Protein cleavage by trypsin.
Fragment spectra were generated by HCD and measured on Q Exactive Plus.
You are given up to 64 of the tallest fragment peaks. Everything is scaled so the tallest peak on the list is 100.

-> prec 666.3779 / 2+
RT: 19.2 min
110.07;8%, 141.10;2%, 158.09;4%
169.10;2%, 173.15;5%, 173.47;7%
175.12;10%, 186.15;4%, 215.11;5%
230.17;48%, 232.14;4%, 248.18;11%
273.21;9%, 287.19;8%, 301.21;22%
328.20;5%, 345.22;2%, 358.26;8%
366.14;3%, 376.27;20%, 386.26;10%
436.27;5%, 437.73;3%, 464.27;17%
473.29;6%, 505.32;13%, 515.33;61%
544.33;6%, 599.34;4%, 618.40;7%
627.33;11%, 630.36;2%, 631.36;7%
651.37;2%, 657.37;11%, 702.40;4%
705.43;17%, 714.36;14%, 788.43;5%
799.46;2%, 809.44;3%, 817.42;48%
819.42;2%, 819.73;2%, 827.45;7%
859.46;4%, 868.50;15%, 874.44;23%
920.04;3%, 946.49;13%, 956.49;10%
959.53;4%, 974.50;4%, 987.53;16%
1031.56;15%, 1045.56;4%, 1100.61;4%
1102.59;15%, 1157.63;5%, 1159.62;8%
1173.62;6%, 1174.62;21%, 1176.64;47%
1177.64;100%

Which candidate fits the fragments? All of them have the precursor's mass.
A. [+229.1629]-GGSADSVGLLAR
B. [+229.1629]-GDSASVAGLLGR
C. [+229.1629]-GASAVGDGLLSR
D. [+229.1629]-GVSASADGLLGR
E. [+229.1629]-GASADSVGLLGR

D fits best. b and y ions that find a matching peak: 4 for A, 11 for B, 4 for C, 20 for D and 11 for E.

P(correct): 99%
Matched peaks: y1 +R (175.12) | y2 +G (232.14) | y3 +L (345.22) | y5 +GL (515.33) | y6 +D (630.36) | y8 +SA (788.43) | y9 +A (859.46) | y10 +S (946.49) | y11 +V (1045.56) | b1 +[+229.1629]-G (287.19) | b2 +V (386.26) | b3 +S (473.29) | b4 +A (544.33) | b5 +S (631.36) | b6 +A (702.40) | b7 +D (817.42) | b8 +G (874.44) | b9 +L (987.53) | b10 +L (1100.61) | b11 +G (1157.63) | y1-NH3 (158.09) | y2-NH3 (215.11) | y3-NH3 (328.20) | a2 (358.26) | a9 (959.53) | precursor-H2O(2+) (657.37) | cleaved tag (230.17)